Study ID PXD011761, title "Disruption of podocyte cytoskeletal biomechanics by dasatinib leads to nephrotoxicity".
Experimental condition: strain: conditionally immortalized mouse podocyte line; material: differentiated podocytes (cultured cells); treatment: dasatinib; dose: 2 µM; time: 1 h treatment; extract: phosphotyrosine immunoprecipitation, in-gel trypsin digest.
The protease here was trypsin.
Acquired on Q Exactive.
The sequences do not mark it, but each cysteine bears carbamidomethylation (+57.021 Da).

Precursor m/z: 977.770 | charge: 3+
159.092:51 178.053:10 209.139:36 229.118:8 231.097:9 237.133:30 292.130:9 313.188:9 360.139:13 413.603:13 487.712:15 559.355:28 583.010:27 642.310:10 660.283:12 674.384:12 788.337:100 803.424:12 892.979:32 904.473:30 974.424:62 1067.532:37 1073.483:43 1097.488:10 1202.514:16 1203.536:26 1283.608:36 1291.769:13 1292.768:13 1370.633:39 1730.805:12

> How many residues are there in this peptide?
The peptide is 24 residues long.

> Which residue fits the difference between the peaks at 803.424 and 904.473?
The two peaks differ by 101.049; this matches threonine (T), residue mass 101.048.

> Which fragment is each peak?
m/z 559.355: y5
m/z 674.384: y6 +D
m/z 803.424: y7 +E
m/z 904.473: y8 +T
m/z 1067.532: y9 +Y
m/z 1283.608: y11 +SE
m/z 642.310: y11²⁺
m/z 1370.633: y12 +S
m/z 237.133: b2 +HV
m/z 660.283: b5 +EMY
m/z 788.337: b6 +Q
m/z 974.424: b7 +W
m/z 487.712: b7²⁺
m/z 1073.483: b8 +V
m/z 1202.514: b9 +E
m/z 209.139: a2
m/z 229.118: internal-VE
m/z 231.097: internal-ET
m/z 292.130: internal-YQ
m/z 360.139: internal-ETE
m/z 159.092: Imm-W

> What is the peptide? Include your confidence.
HVEMYQWVETEESSEYTEDGQVKK, 99%

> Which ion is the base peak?
That's b6 at m/z 788.337, in other words the first 6 residues (HVEMYQ), charge 1+.

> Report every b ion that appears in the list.
b2, b5, b6, b7, b8 and b9.

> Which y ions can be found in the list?
y5, y6, y7, y8, y9, y11 and y12.